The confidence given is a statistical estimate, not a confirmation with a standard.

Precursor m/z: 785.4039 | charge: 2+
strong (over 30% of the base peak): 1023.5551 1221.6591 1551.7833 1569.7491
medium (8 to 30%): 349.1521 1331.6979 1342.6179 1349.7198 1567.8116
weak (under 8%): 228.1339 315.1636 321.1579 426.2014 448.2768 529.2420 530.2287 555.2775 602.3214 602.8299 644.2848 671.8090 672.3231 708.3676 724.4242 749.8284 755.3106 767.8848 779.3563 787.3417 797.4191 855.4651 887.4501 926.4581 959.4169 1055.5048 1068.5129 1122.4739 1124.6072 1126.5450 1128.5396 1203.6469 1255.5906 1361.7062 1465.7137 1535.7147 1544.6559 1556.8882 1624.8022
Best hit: GYQPTPAMTK(+86.04)YVK
Chance of being right: 65%
Alternatives: GYQPTPAMTKYVK(+86.04) (prob. 25%)
The site of the modification is ambiguous.
Source protein: Epidermal growth factor receptor kinase substrate 8-like protein 2 (Eps8l2, Q99K30)
Annotation (best match): 321.1579 a3+; 349.1521 b3+; 529.2420 b5-H2O+; 530.2287 b5-NH3+; 724.4242 y5+; 855.4651 y6+; 1023.5551 y8+; 1124.6072 y9+; 1203.6469 y10-H2O+; 1221.6591 y10+; 1331.6979 y11-H2O+; 1349.7198 y11+

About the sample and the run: Taxon: Mus musculus. Experimental condition: material: kidney. The peptides result from digestion with trypsin. The instrument was timsTOF Pro. These are deconvoluted peaks, so an ion of higher charge, the precursor included, can appear at its 1+ m/z.